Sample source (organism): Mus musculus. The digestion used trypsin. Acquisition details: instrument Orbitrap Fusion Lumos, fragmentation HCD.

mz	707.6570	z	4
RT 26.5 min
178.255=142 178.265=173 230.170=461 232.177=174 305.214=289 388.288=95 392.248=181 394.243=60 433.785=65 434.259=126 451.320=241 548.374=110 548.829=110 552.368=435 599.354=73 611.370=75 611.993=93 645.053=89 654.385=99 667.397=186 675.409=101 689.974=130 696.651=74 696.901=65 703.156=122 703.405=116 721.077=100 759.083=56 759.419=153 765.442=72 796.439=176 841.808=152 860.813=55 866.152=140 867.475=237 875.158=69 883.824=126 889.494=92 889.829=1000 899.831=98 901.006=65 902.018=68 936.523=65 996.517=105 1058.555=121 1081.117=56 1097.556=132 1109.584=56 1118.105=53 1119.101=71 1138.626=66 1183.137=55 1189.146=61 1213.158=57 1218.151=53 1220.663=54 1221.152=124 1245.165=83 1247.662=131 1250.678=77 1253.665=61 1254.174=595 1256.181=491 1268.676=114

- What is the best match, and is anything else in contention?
  [+304.2071]-EK[+304.2071]TETTK[+304.2071]TEAEDTK[+304.2071], 0.99

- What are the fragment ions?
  {"cleaved tag": 305.21, "b2²⁺": 433.79, "b1": 434.26, "y1": 451.32, "b4²⁺": 548.83, "y2": 552.37, "b5²⁺": 599.35, "b8³⁺": 611.37, "b9³⁺": 654.39, "y3": 667.40, "p-H2O⁴⁺": 703.16, "p-NH3⁴⁺": 703.41, "b11³⁺": 721.08, "b12³⁺": 759.42, "y8²⁺": 765.44, "y4": 796.44, "y5": 867.48, "y6": 996.52, "b11²⁺": 1081.12, "y7": 1097.56, "b12²⁺": 1138.63, "b13²⁺": 1189.15}

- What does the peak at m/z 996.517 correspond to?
  The annotation at m/z 996.517 is y6, which stands for the last 6 residues (EAEDTK), charge 1+.

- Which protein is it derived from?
  Neurofilament heavy polypeptide (Nefh, P19246), residues 983 to 996.

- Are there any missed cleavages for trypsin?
  2 found, after K2 and K7.